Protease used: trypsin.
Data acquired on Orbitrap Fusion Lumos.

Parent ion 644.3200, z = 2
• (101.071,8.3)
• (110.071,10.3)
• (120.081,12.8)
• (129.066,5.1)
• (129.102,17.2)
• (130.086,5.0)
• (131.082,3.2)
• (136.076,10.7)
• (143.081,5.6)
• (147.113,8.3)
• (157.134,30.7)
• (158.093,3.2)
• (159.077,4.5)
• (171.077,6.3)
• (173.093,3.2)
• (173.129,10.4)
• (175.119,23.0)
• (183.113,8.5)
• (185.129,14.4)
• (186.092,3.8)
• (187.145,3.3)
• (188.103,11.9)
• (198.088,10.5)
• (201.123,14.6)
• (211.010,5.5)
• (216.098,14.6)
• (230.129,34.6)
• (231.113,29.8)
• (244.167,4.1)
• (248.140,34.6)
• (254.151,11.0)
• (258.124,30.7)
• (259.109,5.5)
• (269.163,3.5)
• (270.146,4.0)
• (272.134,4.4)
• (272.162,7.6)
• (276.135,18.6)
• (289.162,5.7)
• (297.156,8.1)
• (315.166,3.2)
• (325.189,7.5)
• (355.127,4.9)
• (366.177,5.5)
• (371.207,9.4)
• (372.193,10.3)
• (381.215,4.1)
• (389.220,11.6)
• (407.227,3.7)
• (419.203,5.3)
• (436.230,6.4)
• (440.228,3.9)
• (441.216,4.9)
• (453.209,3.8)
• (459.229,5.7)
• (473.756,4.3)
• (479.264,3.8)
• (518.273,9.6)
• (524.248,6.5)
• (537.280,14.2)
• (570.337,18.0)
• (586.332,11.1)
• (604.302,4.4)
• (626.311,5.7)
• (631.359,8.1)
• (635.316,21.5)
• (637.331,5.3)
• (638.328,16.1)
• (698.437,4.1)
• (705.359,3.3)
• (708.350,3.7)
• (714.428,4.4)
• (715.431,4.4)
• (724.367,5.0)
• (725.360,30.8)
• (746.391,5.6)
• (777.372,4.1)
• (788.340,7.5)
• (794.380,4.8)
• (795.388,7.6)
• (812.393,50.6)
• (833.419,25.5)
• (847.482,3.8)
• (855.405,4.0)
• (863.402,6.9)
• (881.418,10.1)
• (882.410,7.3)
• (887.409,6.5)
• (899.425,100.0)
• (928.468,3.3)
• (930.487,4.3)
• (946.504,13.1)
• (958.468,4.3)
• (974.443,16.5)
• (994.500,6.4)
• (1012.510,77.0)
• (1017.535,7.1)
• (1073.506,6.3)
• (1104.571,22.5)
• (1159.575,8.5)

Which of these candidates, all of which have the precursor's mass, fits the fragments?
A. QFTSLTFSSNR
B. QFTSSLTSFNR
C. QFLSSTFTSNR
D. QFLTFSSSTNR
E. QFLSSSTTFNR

E

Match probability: 0.99
Fragment annotation: a1+ 101.071; imm. F 120.081; y1-NH3+ 158.093; internal LS-CO 173.129; y1+ 175.119; internal LS-H2O 183.113; internal LS 201.123; a2+ 248.140; b2-H2O+ 258.124; b2-NH3+ 259.109; y2-NH3+ 272.134; b2+ 276.135; y2+ 289.162; b3-H2O+ 371.207; b3-NH3+ 372.193; b3+ 389.220; y3-NH3+ 419.203; y3+ 436.230; b4-NH3+ 459.229; y4+ 537.280; precursor-H2O++ 635.316; y5+ 638.328; y6+ 725.360; y7-H2O+ 794.380; y7+ 812.393; y8-H2O+ 881.418; y8+ 899.425; y9-H2O+ 994.500; y9+ 1012.510; y10+ 1159.575
Probable second peptide in the scan: ALSALSDLHAYK (2+), giving y1+ 147.113; b2+ 185.129; b3+ 272.162; y3+ 381.215; y4+ 518.273; y5+ 631.359; y7+ 833.419; y8+ 946.504; y9+ 1017.535; y10+ 1104.571